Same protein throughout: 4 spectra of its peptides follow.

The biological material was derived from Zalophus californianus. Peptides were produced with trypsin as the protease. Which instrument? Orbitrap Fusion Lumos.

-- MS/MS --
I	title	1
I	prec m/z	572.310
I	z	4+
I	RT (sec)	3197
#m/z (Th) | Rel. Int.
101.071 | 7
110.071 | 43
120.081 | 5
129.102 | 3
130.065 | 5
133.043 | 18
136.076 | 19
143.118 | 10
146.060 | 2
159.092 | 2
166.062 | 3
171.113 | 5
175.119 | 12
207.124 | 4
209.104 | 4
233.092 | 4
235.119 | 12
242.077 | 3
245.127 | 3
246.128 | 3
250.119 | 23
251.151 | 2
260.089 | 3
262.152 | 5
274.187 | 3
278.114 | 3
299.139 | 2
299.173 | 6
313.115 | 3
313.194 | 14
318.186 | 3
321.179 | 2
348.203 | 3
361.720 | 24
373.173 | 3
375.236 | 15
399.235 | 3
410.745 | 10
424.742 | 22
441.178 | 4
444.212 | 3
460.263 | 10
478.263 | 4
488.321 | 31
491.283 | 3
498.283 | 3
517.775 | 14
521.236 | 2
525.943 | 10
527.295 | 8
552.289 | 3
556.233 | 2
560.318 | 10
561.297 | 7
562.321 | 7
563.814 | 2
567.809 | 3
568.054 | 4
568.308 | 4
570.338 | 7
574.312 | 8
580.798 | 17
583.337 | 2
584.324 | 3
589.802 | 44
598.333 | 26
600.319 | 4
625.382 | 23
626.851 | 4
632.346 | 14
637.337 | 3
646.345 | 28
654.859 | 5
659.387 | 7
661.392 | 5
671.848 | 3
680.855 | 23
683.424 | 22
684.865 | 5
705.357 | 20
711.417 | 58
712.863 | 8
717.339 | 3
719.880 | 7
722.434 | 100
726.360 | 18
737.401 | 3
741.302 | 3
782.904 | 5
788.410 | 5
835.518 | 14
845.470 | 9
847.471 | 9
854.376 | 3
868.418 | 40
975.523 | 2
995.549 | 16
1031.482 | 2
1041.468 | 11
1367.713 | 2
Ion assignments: 101.071 is immonium Q; 110.071 is immonium H; 133.043 is immonium C(cam); 143.118 is int(GL-CO); 171.113 is int(GL); 175.119 is y_1; 207.124 is int(PH-CO); 209.104 is int(HA); 235.119 is int(PH); 242.077 is int(DSG-H2O); 245.127 is y_2-NH3; 251.151 is int(LH); 260.089 is int(DSG); 262.152 is y_2; 313.194 is y_5²⁺; 348.203 is int(LPH); 361.720 is y_6²⁺; 373.173 is int(DSGL); 375.236 is y_3; 399.235 is b_3; 424.742 is b_7²⁺; 460.263 is b_8²⁺; 488.321 is y_4; 498.283 is y_8²⁺; 517.775 is b_9²⁺; 525.943 is y_14³⁺; 527.295 is b_4; 552.289 is b_10-H2O²⁺; 561.297 is b_10²⁺; 567.809 is precursor-H2O⁴⁺; 568.054 is precursor-NH3⁴⁺; 568.308 is precursor-NH3⁴⁺ M+1; 570.338 is a_5; 580.798 is b_11-H2O²⁺; 583.337 is y_10²⁺; 589.802 is b_11²⁺; 598.333 is b_5; 625.382 is y_5; 626.851 is y_11²⁺; 637.337 is b_12-H2O²⁺; 646.345 is b_12²⁺; 683.424 is a_6; 711.417 is b_6; 719.880 is y_13²⁺; 722.434 is y_6; 726.360 is b_13²⁺; 782.904 is b_14²⁺; 788.410 is y_14²⁺; 835.518 is y_7; 995.549 is y_8; 1367.713 is y_12
What it could be:
1) RLEQALHADSGLC[Carbamidomethyl]LPHLLSR - secure, 99%

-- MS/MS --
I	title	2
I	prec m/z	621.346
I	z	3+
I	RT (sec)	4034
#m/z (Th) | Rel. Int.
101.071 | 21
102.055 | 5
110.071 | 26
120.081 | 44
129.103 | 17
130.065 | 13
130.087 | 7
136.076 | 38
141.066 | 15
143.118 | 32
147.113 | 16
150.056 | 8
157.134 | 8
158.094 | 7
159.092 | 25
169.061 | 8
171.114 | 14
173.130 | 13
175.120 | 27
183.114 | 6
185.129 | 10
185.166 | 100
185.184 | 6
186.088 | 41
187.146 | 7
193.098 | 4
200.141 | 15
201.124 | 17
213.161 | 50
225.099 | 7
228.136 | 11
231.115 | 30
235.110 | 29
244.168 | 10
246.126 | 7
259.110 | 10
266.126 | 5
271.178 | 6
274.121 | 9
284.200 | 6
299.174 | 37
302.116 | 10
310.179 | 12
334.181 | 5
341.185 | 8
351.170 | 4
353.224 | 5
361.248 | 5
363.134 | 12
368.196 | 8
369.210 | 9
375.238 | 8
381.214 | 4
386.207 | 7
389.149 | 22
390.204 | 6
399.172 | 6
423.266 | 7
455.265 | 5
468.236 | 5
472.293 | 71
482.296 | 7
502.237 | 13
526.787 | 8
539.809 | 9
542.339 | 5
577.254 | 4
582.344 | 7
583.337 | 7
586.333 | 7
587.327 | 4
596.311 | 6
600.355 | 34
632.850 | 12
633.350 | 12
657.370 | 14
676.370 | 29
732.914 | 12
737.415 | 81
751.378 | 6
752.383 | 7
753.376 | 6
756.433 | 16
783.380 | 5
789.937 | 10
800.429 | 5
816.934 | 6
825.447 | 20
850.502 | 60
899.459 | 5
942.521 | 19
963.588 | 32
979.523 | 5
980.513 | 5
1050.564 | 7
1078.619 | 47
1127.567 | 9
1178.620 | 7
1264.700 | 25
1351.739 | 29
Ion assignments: 101.071 is immonium Q; 110.071 is immonium H; 157.134 is int(LA-CO); 158.094 is y_1-NH3; 159.092 is immonium W; 173.130 is int(LS-CO); 175.120 is y_1; 183.114 is int(LS-H2O); 185.129 is int(LA); 185.166 is a_2; 186.088 is int(AN); 201.124 is int(LS); 213.161 is b_2; 228.136 is y_4-NH3²⁺; 246.126 is int(SW-CO); 266.126 is int(HQ); 271.178 is y_2-NH3; 274.121 is int(SW); 284.200 is b_3; 299.174 is int(LAN); 302.116 is int(WD); 369.210 is y_6²⁺; 375.238 is y_3; 381.214 is b_4-NH3; 386.207 is int(ANLS); 389.149 is int(SWD); 455.265 is y_4-NH3; 472.293 is y_4; 482.296 is y_8²⁺; 502.237 is int(LSWD); 539.809 is y_9²⁺; 582.344 is y_5-H2O; 583.337 is y_5-NH3; 600.355 is y_5; 632.850 is y_10²⁺; 633.350 is y_10²⁺ M+1; 676.370 is y_11²⁺; 732.914 is y_12²⁺; 737.415 is y_6; 789.937 is y_13²⁺; 816.934 is y_14-NH3²⁺; 825.447 is y_14²⁺; 850.502 is y_7; 899.459 is b_8; 963.588 is y_8; 1078.619 is y_9; 1264.700 is y_10; 1351.739 is y_11
What it could be:
1) VLANLSWDILHQPSLR - secure, 99%

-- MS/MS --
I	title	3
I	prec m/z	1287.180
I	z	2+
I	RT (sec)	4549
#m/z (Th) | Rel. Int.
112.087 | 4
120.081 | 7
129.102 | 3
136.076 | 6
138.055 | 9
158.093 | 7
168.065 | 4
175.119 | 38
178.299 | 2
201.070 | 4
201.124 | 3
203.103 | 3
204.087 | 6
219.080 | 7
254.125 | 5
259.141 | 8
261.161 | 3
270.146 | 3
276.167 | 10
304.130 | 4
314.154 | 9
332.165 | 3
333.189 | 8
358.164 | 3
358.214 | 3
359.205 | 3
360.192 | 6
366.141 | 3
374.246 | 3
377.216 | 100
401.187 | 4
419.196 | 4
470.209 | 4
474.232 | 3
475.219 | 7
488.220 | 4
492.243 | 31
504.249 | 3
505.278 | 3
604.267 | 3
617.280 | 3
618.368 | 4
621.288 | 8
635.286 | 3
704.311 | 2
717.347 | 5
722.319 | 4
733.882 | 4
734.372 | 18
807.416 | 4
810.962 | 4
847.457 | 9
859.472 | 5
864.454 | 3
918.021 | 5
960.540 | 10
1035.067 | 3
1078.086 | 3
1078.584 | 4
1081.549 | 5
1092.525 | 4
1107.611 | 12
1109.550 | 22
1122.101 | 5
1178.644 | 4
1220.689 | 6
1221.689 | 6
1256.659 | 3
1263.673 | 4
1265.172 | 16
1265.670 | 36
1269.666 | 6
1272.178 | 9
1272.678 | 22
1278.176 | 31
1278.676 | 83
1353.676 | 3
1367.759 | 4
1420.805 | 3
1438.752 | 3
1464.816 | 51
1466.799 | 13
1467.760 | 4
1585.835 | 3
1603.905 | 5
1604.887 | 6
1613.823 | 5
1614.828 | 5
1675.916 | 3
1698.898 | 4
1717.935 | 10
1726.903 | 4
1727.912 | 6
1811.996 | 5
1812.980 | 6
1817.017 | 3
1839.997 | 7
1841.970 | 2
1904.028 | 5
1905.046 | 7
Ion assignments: 112.087 is immonium R-NH3; 120.081 is immonium F; 158.093 is y_1-NH3; 175.119 is y_1; 201.070 is b_2-H2O; 201.124 is int(SL); 203.103 is int(TT); 219.080 is b_2; 259.141 is y_2-NH3; 261.161 is int(FL); 276.167 is y_2; 314.154 is b_3-H2O; 332.165 is b_3; 358.164 is int(LED); 358.214 is int(PFL); 359.205 is y_3-H2O; 360.192 is y_3-NH3; 374.246 is int(LFL); 377.216 is y_3; 401.187 is b_4-H2O; 419.196 is b_4; 474.232 is y_4-H2O; 475.219 is y_4-NH3; 488.220 is b_5-H2O; 492.243 is y_4; 604.267 is y_5-NH3; 618.368 is int(PFLFL); 621.288 is y_5; 635.286 is b_6-H2O; 717.347 is y_6-NH3; 722.319 is b_7-H2O; 733.882 is b_13²⁺; 734.372 is y_6; 807.416 is b_14²⁺; 810.962 is y_13²⁺; 847.457 is y_7; 859.472 is y_14-NH3²⁺; 960.540 is y_8; 1078.086 is y_18²⁺; 1078.584 is y_18²⁺ M+1; 1081.549 is a_10; 1092.525 is b_10-NH3; 1107.611 is y_9; 1109.550 is b_10; 1220.689 is y_10; 1221.689 is y_10 M+1; 1278.176 is precursor-H2O²⁺; 1278.676 is precursor-NH3²⁺; 1353.676 is b_12; 1367.759 is y_11; 1464.816 is y_12; 1585.835 is a_14; 1603.905 is y_13-NH3; 1613.823 is b_14; 1614.828 is b_14 M+1; 1717.935 is y_14-NH3; 1726.903 is b_15; 1727.912 is b_15 M+1; 1811.996 is a_16; 1817.017 is y_15-NH3; 1839.997 is b_16; 1904.028 is y_16-NH3; 1905.046 is y_16-NH3 M+1
What it could be:
1) MSLSSFSVNRPFLFLILEDTTR - secure, 99%

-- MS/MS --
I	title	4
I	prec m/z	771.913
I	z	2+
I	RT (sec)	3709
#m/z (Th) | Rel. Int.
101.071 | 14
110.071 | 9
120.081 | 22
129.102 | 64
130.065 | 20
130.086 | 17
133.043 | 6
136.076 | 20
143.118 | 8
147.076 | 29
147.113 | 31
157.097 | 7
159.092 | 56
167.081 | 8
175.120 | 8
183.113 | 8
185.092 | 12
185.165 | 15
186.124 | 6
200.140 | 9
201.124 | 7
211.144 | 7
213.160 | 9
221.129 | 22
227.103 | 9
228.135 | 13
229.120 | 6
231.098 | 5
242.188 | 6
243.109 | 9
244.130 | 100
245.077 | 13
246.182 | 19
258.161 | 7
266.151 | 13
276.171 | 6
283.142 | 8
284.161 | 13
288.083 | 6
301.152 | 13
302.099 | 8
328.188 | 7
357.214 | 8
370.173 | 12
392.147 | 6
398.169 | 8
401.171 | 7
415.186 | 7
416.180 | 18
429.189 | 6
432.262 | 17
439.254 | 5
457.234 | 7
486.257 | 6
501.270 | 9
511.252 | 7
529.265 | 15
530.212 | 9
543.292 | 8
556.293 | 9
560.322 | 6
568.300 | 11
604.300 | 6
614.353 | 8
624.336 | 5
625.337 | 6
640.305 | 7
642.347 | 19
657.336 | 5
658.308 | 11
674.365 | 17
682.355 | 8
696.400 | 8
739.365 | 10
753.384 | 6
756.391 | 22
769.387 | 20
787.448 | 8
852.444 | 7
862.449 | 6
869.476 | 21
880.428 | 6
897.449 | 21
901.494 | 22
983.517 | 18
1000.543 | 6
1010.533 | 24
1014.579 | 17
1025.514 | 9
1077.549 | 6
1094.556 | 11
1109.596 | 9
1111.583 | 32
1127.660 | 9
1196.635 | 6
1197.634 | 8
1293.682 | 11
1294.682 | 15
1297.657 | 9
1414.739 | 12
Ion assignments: 101.071 is immonium Q; 129.102 is y_1-H2O; 130.086 is y_1-NH3; 147.113 is y_1; 159.092 is immonium W; 186.124 is b_2; 246.182 is y_2; 283.142 is b_3-H2O; 288.083 is int(GDD); 301.152 is b_3; 398.169 is b_4-H2O; 401.171 is int(GDDL); 416.180 is b_4; 429.189 is int(NQW); 432.262 is y_3; 457.234 is int(DDLL); 501.270 is a_5; 511.252 is b_5-H2O; 529.265 is b_5; 543.292 is y_4-NH3; 556.293 is b_10²⁺; 560.322 is y_4; 614.353 is a_6; 624.336 is b_6-H2O; 642.347 is b_6; 657.336 is y_5-NH3; 674.365 is y_5; 739.365 is b_7-NH3; 756.391 is b_7; 787.448 is y_6; 852.444 is b_8-NH3; 869.476 is b_8; 901.494 is y_7; 983.517 is b_9; 1014.579 is y_8; 1094.556 is b_10-NH3; 1111.583 is b_10; 1127.660 is y_9; 1297.657 is b_11; 1414.739 is y_12
What it could be:
1) KGDDLLNINQWVK - probable, 90%

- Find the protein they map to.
  Alpha-2-antiplasmin isoform X1 (SERPINF2, A0A6J2B382).

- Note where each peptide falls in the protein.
  RLEQALHADSGLCLPHLLSR (228-247), KGDDLLNINQWVK (294-306), VLANLSWDILHQPSLR (410-425), MSLSSFSVNRPFLFLILEDTTR (501-522).

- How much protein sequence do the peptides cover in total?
  Of the 588 residues in the protein, the peptides cover 71, or 12%.